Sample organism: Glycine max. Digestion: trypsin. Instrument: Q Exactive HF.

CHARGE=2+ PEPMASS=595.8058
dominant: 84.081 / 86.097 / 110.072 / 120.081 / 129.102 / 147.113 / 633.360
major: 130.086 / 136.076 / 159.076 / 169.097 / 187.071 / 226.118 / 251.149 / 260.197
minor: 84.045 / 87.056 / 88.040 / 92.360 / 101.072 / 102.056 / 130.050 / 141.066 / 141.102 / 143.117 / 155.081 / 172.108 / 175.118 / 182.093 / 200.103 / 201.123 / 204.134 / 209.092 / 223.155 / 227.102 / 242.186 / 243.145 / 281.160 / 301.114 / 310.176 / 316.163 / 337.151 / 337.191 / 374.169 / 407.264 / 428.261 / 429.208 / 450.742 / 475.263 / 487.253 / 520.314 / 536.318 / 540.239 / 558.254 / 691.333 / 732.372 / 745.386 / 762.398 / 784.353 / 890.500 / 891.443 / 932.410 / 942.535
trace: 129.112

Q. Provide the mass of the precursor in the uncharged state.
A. Evaluating 2 × (m/z − 1.00728) gives 1189.597 Da.

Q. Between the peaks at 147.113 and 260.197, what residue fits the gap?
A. A gap of 113.084 fits leucine or isoleucine (L/I), residue mass 113.084.

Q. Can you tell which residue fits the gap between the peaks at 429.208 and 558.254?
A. Subtraction gives 129.046, which matches the residue mass of glutamate (E) (129.043).

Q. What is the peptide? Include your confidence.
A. GENKEPEFLK
Reliability: 0.99

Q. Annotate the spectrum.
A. y1-H2O 129.102 | L/I immonium 86.097 | y1 147.113 | K-NH3 immonium 84.081 | F immonium 120.081 | y5 633.360 | y1-NH3 130.086 | b2 187.071 | a2 159.076 | y2 260.197 | E-H2O immonium 84.045 | N immonium 87.056 | internal EP 227.102 | y6 762.398 | internal PEF 374.169 | y3 407.264 | b5 558.254 | E immonium 102.056 | internal NK 243.145 | b7 784.353 | y7 890.500 | y6-NH3 745.386 | internal PEFL 487.253 | internal EP-H2O 209.092 | b3 301.114 | b5-H2O 540.239 | b4 429.208 | y2-H2O 242.186

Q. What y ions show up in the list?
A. y1, y2, y3, y5, y6 and y7.

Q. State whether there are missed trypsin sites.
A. 1 altogether: after K4.